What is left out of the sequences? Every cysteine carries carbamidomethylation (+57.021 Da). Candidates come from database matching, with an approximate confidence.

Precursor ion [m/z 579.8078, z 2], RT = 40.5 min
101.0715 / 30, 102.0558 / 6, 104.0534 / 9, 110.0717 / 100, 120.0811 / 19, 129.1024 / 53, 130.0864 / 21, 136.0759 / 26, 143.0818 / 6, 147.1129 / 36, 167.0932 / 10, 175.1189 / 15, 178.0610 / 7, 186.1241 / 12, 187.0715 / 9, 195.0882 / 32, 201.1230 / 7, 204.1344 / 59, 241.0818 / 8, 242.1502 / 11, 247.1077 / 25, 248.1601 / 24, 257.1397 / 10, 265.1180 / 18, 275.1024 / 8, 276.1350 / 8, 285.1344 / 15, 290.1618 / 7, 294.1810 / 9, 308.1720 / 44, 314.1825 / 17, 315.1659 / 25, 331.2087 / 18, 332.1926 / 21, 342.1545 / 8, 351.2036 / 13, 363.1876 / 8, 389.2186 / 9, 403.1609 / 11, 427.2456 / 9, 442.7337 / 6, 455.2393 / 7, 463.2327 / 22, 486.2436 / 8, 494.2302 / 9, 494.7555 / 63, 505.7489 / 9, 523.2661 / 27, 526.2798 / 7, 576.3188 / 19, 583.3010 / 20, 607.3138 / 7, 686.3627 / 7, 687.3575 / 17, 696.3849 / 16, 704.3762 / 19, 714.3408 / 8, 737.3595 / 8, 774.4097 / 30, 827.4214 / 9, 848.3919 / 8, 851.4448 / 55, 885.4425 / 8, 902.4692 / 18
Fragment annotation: y1 +K (147.1129), y2 +G (204.1344), y3 +Q (332.1926), y4 +M (463.2327), y5 +L (576.3188), y6 +Q (704.3762), y7 +F (851.4448), y8^2 +H (494.7555), y9^2 +G (523.2661), b3 +IGH (308.1720), b4 +F (455.2393), b5 +Q (583.3010), b6 +L (696.3849), b7 +M (827.4214), y1-H2O (129.1024), y1-NH3 (130.0864), y2-H2O (186.1241), y3-H2O (314.1825), y3-NH3 (315.1659), y8-NH3^2 (486.2436), b3-H2O (290.1618), a4 (427.2456), int. GH-CO (167.0932), int. GH (195.0882), int. QL (242.1502), int. HF-CO (257.1397), int. FQ (276.1350), int. HF (285.1344), int. GHF (342.1545), int. FQL (389.2186), int. HFQL (526.2798), Q immonium (101.0715), M immonium (104.0534), H immonium (110.0717), F immonium (120.0811)
Putative peptide: IGHFQLMQGK 0.99
Mods: none
Calculated monoisotopic mass: 1157.6015 Da
Mass error: -0.4 ppm
Intensity explained: 70%
Bonds covered: 9 of 9
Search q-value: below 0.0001
Organism: Homo sapiens

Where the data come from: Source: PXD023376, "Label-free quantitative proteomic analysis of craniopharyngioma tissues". The origin of the sample is Homo sapiens. Sample conditions: material: tumor tissue; clinical group: adamantinomatous craniopharyngioma. Peptides were generated by digestion with trypsin. Precursors were fragmented using HCD; instrument: Q Exactive Plus.